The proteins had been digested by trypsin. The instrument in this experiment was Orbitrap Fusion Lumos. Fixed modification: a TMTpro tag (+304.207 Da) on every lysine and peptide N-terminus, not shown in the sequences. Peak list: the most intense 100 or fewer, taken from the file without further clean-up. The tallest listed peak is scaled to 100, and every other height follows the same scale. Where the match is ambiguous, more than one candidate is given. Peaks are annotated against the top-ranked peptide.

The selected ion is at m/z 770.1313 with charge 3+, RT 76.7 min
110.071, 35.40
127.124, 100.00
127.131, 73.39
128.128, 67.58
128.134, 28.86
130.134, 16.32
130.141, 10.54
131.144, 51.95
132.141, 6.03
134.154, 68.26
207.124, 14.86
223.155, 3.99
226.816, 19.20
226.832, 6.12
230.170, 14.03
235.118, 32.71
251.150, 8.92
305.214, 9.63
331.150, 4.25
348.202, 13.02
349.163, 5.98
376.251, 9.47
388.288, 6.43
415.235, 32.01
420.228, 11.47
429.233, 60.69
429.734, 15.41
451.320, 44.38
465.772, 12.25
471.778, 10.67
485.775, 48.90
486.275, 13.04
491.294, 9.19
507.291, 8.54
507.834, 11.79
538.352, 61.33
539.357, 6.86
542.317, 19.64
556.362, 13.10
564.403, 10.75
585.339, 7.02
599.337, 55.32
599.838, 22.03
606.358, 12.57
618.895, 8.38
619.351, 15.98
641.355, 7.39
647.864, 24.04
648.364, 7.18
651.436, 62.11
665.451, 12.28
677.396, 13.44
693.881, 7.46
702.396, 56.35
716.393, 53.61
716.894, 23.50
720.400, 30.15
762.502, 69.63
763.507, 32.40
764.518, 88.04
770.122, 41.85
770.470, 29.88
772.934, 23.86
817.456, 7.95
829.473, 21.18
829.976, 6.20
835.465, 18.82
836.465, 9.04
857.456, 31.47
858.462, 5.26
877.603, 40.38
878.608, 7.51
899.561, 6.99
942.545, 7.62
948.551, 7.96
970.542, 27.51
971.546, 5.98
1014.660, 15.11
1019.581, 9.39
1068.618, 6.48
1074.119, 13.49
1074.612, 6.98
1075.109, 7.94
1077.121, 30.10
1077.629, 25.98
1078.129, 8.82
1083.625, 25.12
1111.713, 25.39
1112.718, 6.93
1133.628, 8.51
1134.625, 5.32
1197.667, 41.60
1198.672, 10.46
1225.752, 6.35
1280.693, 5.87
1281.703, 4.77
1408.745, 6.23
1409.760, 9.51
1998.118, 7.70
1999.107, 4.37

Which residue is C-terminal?
Lysine, symbol K.

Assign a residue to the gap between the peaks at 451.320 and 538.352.
Delta = 87.032; match: serine (S) (residue mass 87.032).

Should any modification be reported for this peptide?
None.

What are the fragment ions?
110.071 -> imm H, 127.124 -> reporter, 127.131 -> reporter, 128.128 -> reporter, 128.134 -> reporter, 130.134 -> reporter, 130.141 -> reporter, 131.144 -> reporter, 132.141 -> reporter, 134.154 -> reporter, 207.124 -> internal PH-CO, 223.155 -> internal HL-CO, 235.118 -> internal PH, 251.150 -> internal HL, 305.214 -> whole tag, 348.202 -> internal PHI, 349.163 -> internal NPH, 420.228 -> b4-H2O^2, 429.233 -> b4^2, 429.734 -> b4^2 M+1, 451.320 -> y1, 485.775 -> b5^2, 486.275 -> b5^2 M+1, 491.294 -> b1, 507.834 -> y6^2, 538.352 -> y2, 539.357 -> y2 M+1, 542.317 -> b6^2, 556.362 -> y7^2, 599.337 -> b7^2, 599.838 -> b7^2 M+1, 619.351 -> b2, 647.864 -> b8^2, 648.364 -> b8^2 M+1, 651.436 -> y3, 716.393 -> b9^2, 716.894 -> b9^2 M+1, 720.400 -> b3, 764.518 -> y4, 772.934 -> b10^2, 829.473 -> b11^2, 829.976 -> b11^2 M+1, 857.456 -> b4, 858.462 -> b4 M+1, 877.603 -> y5, 878.608 -> y5 M+1, 942.545 -> a5, 970.542 -> b5, 971.546 -> b5 M+1, 1014.660 -> y6, 1083.625 -> b6, 1111.713 -> y7, 1112.718 -> y7 M+1, 1197.667 -> b7, 1198.672 -> b7 M+1, 1225.752 -> y8

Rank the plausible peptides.
  WQTHLINPHIILSK [firm]
Likely co-fragmented peptide: AMVAGTLANFQHPTLK (3+, m/z 769.78): 507.291 -> b2, 564.403 -> y2, 606.358 -> b3, 665.451 -> y3, 677.396 -> b4, 762.502 -> y4, 835.465 -> b6, 899.561 -> y5, 948.551 -> b7, 1019.581 -> b8, 1133.628 -> b9, 1280.693 -> b10